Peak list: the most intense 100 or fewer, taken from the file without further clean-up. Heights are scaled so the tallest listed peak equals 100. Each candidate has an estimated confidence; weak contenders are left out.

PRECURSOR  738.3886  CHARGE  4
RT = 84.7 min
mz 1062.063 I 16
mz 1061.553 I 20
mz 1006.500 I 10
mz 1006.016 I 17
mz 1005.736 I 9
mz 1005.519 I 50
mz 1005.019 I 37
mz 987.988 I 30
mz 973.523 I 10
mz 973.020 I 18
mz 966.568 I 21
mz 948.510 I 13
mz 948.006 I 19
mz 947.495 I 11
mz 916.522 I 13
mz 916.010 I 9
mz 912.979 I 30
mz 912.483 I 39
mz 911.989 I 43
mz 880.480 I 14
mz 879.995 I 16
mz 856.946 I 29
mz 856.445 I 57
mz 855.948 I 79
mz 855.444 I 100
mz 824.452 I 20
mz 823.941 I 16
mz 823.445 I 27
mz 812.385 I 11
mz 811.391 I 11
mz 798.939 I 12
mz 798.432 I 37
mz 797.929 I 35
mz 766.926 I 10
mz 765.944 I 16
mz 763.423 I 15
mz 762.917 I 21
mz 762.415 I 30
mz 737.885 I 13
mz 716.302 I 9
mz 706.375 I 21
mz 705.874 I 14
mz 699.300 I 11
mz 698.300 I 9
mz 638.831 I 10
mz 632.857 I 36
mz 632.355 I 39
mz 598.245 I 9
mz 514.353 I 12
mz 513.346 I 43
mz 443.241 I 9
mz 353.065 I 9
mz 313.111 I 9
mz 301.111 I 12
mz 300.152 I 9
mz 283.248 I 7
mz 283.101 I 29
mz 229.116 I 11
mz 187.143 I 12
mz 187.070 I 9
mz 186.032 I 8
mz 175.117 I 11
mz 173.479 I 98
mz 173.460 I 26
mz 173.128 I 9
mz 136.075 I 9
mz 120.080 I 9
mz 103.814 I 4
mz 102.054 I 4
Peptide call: EGNASGVTLLDALDAIM[Oxidation]PPSRPTDKPLR (prob. 0.90)
Intensity explained: 69%; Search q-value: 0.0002; Protein match: Elongation factor 1-alpha (ROHU_020751, A0A498N372); Protein's organism: Labeo rohita; Order taken from the database: E1-G2, A4-L9, P18-D24, K25-L27
Marked peaks: a1 at 102.054 | y1 at 175.117 | b2 at 187.070 | LD internal at 229.116 | b3-H2O at 283.101 | LDA internal at 300.152 | b3 at 301.111 | y4 at 513.346 | y4 isotope at 514.353 | b7-NH3 at 598.245 | y11++ at 632.355 | y11++ isotope at 632.857 | b8-H2O at 698.300 | y12++ at 705.874 | y12++ isotope at 706.375 | y13++ at 762.415 | y13++ isotope at 762.917 | y13++ 2nd isotope at 763.423 | y14++ at 797.929 | y14++ isotope at 798.432 | y14++ 2nd isotope at 798.939 | b9-H2O at 811.391 | y15-CH4SO++ at 823.445 | y15-CH4SO++ isotope at 823.941 | y15++ at 855.444 | y15++ isotope at 855.948 | y15++ 2nd isotope at 856.445 | y15++ 3rd isotope at 856.946 | y16++ at 911.989 | y16++ isotope at 912.483 | y16++ 2nd isotope at 912.979 | y17++ at 947.495 | y18-CH4SO++ at 973.020 | y18-CH4SO++ isotope at 973.523 | y18++ at 1005.019 | y18++ isotope at 1005.519 | y18++ 2nd isotope at 1006.016 | y19++ at 1061.553 | y19++ isotope at 1062.063

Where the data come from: Sample species: Labeo rohita. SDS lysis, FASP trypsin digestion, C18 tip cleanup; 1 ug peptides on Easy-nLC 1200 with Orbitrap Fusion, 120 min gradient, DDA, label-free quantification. The sample: material: intestine tissue; treatment: vehicle (PBS injection); time: 48 hours post infection. Proteins were digested with trypsin. Data were collected with HCD fragmentation on Orbitrap Fusion.